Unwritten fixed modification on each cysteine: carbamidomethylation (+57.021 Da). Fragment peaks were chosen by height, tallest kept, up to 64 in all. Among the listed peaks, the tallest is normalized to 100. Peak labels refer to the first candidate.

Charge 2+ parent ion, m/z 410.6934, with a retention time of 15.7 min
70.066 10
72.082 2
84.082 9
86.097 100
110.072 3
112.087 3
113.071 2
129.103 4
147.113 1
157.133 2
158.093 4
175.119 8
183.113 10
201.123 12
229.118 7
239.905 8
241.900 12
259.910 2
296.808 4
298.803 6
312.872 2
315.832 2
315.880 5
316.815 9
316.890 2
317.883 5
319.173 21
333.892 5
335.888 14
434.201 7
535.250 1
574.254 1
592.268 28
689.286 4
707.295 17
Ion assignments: 175.12: y1+ +R; 319.17: y3+ +SG; 434.20: y4+ +D; 535.25: y5+ +T; 592.27: y6+ +G; 707.30: y7+ +D; 229.12: b2+ +LD; 158.09: y1-NH3+; 574.25: y6-H2O+; 689.29: y7-H2O+; 201.12: a2+; 86.10: Imm-L/I; 112.09: Imm-R-NH3
Matches:
- LDGTDSGR: 0.99
Calculated monoisotopic mass: 819.3723 Da
Explained intensity: 64%
Backbone bonds with an ion: 6 of 7
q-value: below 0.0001

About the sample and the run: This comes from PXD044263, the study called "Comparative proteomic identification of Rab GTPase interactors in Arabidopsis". The material is from Arabidopsis thaliana. Experimental condition: strain: Col-0; material: roots; treatment: naphthyl acetic acid; dose: 5 µM; time: 3 days after treatment (17 days growth); medium: 0.3x Murashige and Skoog, 1% sucrose, liquid; extract: anti-GFP co-immunoprecipitation of crosslinked microsomes. Protease: trypsin. The instrument used was Q Exactive.